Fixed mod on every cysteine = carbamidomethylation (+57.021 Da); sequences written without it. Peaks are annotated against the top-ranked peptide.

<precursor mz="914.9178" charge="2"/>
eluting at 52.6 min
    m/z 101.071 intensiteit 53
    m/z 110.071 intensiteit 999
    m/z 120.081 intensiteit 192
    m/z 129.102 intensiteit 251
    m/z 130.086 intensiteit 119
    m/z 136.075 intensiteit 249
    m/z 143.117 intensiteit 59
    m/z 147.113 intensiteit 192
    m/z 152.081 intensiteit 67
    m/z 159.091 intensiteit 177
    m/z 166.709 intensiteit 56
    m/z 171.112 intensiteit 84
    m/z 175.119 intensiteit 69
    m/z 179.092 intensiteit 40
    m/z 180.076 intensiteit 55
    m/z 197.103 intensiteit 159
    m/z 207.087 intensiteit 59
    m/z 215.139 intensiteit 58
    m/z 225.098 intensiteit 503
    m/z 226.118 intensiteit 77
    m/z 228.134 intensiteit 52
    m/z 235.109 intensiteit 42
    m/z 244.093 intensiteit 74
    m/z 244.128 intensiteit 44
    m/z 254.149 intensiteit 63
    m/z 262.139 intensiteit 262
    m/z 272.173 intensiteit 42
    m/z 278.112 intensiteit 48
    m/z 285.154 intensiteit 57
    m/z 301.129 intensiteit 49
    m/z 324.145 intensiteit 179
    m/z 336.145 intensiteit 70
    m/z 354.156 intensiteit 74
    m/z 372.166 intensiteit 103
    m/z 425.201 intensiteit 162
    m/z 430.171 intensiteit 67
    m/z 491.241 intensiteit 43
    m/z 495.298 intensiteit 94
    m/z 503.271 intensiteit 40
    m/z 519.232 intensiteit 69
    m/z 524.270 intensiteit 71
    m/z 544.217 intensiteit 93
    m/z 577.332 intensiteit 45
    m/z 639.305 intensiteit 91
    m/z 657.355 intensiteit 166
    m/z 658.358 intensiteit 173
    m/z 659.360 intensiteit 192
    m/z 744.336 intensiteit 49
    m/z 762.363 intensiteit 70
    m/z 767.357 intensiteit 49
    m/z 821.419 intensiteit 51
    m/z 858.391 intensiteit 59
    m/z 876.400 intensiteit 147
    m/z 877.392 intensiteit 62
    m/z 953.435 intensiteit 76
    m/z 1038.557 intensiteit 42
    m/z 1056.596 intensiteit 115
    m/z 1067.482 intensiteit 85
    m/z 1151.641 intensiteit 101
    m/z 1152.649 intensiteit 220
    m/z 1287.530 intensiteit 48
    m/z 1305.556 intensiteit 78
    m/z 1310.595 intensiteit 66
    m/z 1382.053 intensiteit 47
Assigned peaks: 110.071 imm(H), 225.098 b2, 262.139 y2, 129.102 y1-H2O, 136.075 imm(Y), 147.113 y1, 120.081 imm(F), 159.091 imm(W), 425.201 y3, 197.103 a2, 876.400 b8, 130.086 y1-NH3, 372.166 b3, 544.217 internal-NWQD, 639.305 y5, 1067.482 y8, 1305.556 b11, 953.435 y7, 354.156 b3-H2O, 244.093 internal-QD, 524.270 y4, 762.363 b7, 519.232 b4, 430.171 internal-WQD, 1310.595 y11, 207.087 b2-H2O, 858.391 b8-H2O, 101.071 imm(Q), 744.336 b7-H2O, 767.357 y6, 301.129 internal-NW, 244.128 y2-H2O, 491.241 a4, 235.109 internal-SF
Peptide call: HSFFSGVNWQDVYDK (very strong)
PTMs: none
Precursor mass error: -0.3 ppm
Intensity explained: 66%
Species: Homo sapiens
Precursor neutral mass: 1827.821 Da

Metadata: Sample origin: Homo sapiens. The sample: clinical group: histologically normal; time: fetal; material: brain; extract: SDS-PAGE gel protein fractionation; method: gel fractionation, LTQ Orbitrap Velos; fraction: 13. Protease: trypsin. MS/MS fragmentation: HCD.